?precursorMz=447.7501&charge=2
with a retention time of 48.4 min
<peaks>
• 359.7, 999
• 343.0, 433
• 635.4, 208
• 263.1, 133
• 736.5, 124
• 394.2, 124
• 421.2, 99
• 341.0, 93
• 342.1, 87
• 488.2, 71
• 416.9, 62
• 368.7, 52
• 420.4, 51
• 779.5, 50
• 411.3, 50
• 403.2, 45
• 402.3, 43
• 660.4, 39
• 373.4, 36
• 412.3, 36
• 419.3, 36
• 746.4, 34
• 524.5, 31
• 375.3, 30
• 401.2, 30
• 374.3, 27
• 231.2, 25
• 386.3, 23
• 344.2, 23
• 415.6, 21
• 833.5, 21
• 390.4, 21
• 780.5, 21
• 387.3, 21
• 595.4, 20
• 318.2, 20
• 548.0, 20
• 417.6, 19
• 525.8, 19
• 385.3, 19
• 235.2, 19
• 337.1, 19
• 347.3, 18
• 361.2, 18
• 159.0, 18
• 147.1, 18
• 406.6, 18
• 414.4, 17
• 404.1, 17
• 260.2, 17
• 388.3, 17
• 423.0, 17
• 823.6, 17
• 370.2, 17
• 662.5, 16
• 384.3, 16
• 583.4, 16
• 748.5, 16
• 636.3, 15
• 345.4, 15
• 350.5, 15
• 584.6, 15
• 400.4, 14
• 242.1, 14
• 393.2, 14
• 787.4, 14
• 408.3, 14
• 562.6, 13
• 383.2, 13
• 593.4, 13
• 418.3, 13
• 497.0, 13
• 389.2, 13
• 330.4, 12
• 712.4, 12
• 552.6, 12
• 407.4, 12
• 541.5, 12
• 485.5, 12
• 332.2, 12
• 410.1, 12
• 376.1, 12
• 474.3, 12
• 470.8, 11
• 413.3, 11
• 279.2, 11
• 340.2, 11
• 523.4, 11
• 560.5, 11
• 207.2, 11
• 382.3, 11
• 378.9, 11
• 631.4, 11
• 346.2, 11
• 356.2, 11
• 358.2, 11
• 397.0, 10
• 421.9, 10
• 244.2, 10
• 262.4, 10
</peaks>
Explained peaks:
359.7	y6-H2O++
635.4	y5 or b6
736.5	y6
488.2	y4
368.7	y6++
373.4	y3
Best match: ASTFDLLK
Probability correct: 99%
Chemical formula: C41H67N9O13
Matched intensity: 36%
Bonds covered: 3 of 7
Neutral mass: 893.486 Da

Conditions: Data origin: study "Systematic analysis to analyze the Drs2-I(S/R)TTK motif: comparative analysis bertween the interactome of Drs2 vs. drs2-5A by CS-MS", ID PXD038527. Sample source (organism): Saccharomyces cerevisiae. Experimental condition: material: cells; treatment: DSSO crosslinking 2.5 mM; extract: GFP-Trap pull-down. The digest was prepared with trypsin. Instrument: LTQ Orbitrap Velos; fragmentation: CID. MS2 resolution: low (0.5 m/z tolerance).